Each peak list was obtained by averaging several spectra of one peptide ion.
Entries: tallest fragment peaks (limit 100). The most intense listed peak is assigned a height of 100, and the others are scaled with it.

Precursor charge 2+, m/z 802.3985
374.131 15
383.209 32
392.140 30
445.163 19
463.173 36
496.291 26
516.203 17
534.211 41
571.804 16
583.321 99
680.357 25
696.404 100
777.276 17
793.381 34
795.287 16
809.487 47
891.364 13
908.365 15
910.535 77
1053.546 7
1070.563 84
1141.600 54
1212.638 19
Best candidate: EDFAAC(+57.02)TIISIAHR (confidence 0.99)
Modified residues: carbamidomethylation on C6
Share of listed intensity explained: 96%
Bond coverage: 10 of 13
Peak annotations: 383.209 (y3), 496.291 (y4), 583.321 (y5), 696.404 (y6), 809.487 (y7), 910.535 (y8), 1070.563 (y9), 1141.600 (y10), 1212.638 (y11), 680.357 (y12(2+)), 392.140 (b3), 463.173 (b4), 534.211 (b5), 795.287 (b7), 908.365 (b8), 1053.546 (y9-NH3), 374.131 (b3-H2O), 445.163 (b4-H2O), 516.203 (b5-H2O), 777.276 (b7-H2O), 793.381 (prec-H2O(2+))

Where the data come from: The sample was taken from Zea mays. Method used for fragmentation: CID.